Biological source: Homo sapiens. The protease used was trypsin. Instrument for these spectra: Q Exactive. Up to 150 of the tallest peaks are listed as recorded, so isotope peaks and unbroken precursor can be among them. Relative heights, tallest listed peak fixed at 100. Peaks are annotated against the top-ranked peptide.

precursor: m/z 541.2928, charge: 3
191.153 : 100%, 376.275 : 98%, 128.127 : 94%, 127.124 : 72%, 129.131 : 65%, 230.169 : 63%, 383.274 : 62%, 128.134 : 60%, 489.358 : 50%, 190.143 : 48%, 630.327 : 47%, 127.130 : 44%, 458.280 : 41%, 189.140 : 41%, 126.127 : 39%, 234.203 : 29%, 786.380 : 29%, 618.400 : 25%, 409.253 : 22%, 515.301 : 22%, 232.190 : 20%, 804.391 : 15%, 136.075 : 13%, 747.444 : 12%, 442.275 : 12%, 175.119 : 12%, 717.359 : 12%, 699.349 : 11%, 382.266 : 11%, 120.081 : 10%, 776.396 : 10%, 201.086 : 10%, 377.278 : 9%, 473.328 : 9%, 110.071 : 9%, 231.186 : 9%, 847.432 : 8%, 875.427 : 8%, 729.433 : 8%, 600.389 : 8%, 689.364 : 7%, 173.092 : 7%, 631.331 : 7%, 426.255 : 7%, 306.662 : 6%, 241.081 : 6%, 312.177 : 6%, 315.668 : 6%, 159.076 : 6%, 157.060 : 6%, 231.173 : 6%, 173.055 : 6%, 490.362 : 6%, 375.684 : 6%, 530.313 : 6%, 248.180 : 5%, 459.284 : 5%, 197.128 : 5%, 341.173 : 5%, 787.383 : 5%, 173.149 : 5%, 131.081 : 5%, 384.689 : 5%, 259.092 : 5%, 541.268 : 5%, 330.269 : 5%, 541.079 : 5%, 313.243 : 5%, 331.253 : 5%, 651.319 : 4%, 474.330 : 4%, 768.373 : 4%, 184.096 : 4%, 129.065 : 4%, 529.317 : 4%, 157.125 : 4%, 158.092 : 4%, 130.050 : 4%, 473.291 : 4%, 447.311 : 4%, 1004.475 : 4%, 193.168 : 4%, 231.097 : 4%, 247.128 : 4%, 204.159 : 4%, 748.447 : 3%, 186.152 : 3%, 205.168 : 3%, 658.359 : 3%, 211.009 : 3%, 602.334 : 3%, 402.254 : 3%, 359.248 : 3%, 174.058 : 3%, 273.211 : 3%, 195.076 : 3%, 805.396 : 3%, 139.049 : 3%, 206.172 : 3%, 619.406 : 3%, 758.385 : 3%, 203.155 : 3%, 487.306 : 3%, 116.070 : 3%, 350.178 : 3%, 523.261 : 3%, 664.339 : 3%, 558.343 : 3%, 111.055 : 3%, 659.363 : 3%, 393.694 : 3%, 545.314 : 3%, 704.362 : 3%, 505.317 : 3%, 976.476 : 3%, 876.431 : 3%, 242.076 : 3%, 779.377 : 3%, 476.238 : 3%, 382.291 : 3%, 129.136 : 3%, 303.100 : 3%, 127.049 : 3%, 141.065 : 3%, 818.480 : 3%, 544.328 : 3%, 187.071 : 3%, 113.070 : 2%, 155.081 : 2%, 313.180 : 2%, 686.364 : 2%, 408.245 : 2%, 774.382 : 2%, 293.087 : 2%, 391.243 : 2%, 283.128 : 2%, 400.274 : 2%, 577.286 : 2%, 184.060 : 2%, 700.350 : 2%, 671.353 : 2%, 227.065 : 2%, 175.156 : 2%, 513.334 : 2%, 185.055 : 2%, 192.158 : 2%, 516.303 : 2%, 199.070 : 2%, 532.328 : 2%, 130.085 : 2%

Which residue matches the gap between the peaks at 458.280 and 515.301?
They sit 57.021 apart, and that matches glycine (G) (residue mass 57.021).

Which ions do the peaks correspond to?
126.127 is reporter, 127.124 is reporter, 127.130 is reporter, 128.127 is reporter, 128.134 is reporter, 129.131 is reporter, 129.136 is reporter, 230.169 is tag ion, 231.173 is tag ion M+1, 306.662 is b3-H2O²⁺, 315.668 is b3²⁺, 350.178 is b4-H2O²⁺, 359.248 is y1-NH3, 376.275 is y1, 377.278 is y1 M+1, 393.694 is b5-H2O²⁺, 458.280 is b1, 459.284 is b1 M+1, 487.306 is a2, 489.358 is y2, 490.362 is y2 M+1, 515.301 is b2, 516.303 is b2 M+1, 600.389 is y3-H2O, 602.334 is a3, 618.400 is y3, 619.406 is y3 M+1, 630.327 is b3, 631.331 is b3 M+1, 689.364 is a4, 699.349 is b4-H2O, 700.350 is b4-H2O M+1, 717.359 is b4, 729.433 is y4-H2O, 747.444 is y4, 748.447 is y4 M+1, 776.396 is a5, 786.380 is b5-H2O, 787.383 is b5-H2O M+1, 804.391 is b5, 805.396 is b5 M+1, 818.480 is y5, 847.432 is a6, 875.427 is b6, 876.431 is b6 M+1, 976.476 is a7, 1004.475 is b7

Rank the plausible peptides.
#1 (+229.16)-K(+100.02)GDSSAEELK(+229.16), probability 0.90

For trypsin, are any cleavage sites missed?
No, none.

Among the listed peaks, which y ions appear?
y1, y2, y3, y4 and y5.